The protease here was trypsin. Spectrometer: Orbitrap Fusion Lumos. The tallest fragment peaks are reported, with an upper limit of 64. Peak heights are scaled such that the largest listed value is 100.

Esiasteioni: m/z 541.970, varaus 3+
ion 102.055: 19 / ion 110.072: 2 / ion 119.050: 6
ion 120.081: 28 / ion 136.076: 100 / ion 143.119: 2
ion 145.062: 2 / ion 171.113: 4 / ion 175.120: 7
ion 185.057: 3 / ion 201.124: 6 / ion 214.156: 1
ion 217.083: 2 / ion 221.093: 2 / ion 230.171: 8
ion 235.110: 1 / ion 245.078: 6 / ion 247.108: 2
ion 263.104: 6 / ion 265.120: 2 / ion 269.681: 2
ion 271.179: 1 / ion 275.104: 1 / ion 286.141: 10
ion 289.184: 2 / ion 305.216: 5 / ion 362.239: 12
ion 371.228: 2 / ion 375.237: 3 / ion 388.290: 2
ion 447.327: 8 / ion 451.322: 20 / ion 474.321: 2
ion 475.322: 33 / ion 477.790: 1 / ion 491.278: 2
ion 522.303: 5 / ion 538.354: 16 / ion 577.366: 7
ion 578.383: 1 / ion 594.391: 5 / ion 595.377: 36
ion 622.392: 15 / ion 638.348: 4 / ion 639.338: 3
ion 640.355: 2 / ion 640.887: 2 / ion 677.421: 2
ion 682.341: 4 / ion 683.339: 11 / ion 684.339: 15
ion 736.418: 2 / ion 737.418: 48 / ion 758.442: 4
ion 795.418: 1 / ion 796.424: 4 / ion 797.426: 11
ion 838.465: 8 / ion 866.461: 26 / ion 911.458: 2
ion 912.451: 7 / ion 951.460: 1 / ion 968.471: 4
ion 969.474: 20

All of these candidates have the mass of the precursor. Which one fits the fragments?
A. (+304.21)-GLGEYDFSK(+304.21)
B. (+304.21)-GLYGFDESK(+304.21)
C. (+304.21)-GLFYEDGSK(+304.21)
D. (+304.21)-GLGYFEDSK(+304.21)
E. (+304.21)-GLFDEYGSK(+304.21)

(+304.21)-GLFDEYGSK(+304.21) (E).

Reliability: 99%
Labelled peaks: imm. E = 102.055, imm. F = 120.081, imm. Y = 136.076, internal GS = 145.062, internal DE-CO = 217.083, internal YG = 221.093, internal FD-CO = 235.110, internal DE = 245.078, internal FD = 263.104, y2++ = 269.681, y3-H2O++ = 289.184, intact tag = 305.216, b1 = 362.239, a2 = 447.327, y1 = 451.322, b2 = 475.322, y2 = 538.354, y3-H2O = 577.366, a3 = 594.391, y3 = 595.377, b3 = 622.392, b4 = 737.418, y4 = 758.442, a5 = 838.465, b5 = 866.461